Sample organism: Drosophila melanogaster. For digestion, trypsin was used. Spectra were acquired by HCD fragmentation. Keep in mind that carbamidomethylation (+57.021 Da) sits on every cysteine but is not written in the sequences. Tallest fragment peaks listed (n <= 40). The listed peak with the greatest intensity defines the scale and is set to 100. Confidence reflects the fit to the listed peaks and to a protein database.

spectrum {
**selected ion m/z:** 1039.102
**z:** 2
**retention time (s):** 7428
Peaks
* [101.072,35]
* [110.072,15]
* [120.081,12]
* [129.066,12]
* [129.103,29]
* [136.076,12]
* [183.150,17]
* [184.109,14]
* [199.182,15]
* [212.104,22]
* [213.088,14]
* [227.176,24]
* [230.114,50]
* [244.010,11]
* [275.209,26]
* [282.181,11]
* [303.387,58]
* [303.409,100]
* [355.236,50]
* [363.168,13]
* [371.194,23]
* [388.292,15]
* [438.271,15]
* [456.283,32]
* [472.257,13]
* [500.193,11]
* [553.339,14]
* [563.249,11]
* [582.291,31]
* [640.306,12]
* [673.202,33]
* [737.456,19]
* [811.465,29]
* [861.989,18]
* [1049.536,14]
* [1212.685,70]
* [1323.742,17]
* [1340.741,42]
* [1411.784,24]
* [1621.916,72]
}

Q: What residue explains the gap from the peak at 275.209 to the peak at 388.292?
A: The spacing of 113.083 matches leucine or isoleucine (L/I), whose residue mass is 113.084.

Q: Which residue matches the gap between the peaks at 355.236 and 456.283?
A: Measured gap 101.047 versus residue mass 101.048: a match to threonine (T).

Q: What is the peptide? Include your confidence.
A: LLQTPLAQGDPELAELIKK (confidence 99%)

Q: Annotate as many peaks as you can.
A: y15 (1621.916), y11 (1212.685), b3 (355.236), int QT (230.114), y12 (1340.741), imm Q (101.072), b4 (456.283), int PLAQGD (582.291), y1-18 (129.103), y15(2+) (811.465), y2 (275.209), b2 (227.176), y13 (1411.784), int QT-18 (212.104), b7 (737.456), y16(2+) (861.989), b4-18 (438.271), a2 (199.182), y3 (388.292), int DP (213.088), b5 (553.339), int PLA (282.181)

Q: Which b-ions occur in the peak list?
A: b2, b3, b4, b5 and b7.

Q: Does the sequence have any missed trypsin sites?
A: Uncut after K18; total 1.

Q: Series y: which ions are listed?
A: y2, y3, y11, y12, y13, y15 and y16.